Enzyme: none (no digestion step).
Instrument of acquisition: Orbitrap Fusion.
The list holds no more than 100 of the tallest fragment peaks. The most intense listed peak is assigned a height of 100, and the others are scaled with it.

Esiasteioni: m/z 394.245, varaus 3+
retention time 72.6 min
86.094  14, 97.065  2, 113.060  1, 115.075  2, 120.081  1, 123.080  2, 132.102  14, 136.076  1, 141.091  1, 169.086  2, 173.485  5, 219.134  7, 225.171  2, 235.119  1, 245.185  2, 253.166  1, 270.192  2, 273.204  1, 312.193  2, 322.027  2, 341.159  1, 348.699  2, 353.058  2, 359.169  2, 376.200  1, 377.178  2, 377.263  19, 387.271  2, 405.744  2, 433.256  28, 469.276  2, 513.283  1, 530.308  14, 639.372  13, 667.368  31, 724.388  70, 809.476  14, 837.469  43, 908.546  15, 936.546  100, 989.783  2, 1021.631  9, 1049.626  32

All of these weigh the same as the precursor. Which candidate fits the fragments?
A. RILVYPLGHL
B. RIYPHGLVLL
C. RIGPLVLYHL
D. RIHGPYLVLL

B, namely RIYPHGLVLL.

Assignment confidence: 99%
Identified fragments: y1 +L (132.10); y2 +L (245.19); b2 +RI (270.19); b3 +Y (433.26); b4 +P (530.31); b5 +H (667.37); b6 +G (724.39); b7 +L (837.47); b8 +V (936.55); b9 +L (1049.63); b2-NH3 (253.17); b4-NH3 (513.28); a5 (639.37); a7 (809.48); a8 (908.55); a9 (1021.63); internal-PH (235.12); immonium L/I (86.09); immonium Y (136.08)